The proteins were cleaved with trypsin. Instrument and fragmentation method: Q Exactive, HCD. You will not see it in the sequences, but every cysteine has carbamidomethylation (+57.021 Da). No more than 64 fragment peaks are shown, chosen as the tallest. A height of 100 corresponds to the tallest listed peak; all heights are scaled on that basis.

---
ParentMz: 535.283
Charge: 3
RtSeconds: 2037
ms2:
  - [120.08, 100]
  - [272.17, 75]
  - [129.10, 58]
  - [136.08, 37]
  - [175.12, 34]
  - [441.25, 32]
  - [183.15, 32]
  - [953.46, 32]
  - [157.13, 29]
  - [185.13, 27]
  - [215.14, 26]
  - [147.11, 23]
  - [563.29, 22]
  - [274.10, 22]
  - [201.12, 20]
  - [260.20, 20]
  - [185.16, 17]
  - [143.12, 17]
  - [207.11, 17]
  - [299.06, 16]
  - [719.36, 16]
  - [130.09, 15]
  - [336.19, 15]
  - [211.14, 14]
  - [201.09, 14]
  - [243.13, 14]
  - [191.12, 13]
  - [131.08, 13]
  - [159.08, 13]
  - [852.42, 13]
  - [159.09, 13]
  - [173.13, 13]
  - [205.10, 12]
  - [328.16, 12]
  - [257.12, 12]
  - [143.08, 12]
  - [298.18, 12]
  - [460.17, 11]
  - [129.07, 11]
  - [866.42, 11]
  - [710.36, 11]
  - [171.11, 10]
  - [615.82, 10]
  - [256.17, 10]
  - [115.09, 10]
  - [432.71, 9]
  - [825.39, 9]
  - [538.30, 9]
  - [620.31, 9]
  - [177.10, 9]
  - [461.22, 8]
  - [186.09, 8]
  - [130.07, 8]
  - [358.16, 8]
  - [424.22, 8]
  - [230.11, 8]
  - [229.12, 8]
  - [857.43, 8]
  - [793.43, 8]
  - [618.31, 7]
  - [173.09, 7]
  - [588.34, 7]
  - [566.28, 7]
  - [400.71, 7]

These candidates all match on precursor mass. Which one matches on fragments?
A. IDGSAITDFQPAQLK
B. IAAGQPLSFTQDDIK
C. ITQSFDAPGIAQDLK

B fits best. The b and y ion matches total 3 for A, 11 for B and 3 for C.

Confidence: 0.99
Ions assigned:
  120.08 imm F
  129.10 y1-H2O
  130.09 y1-NH3
  147.11 y1
  157.13 a2
  185.13 b2
  256.17 b3
  257.12 internal-AGQ
  260.20 y2
  298.18 internal-PLS
  328.16 internal-AAGQ
  424.22 b5-NH3
  441.25 b5
  460.17 internal-TQDD
  538.30 b6
  618.31 y5
  710.36 y13^2
  719.36 y6
  866.42 y7
  953.46 y8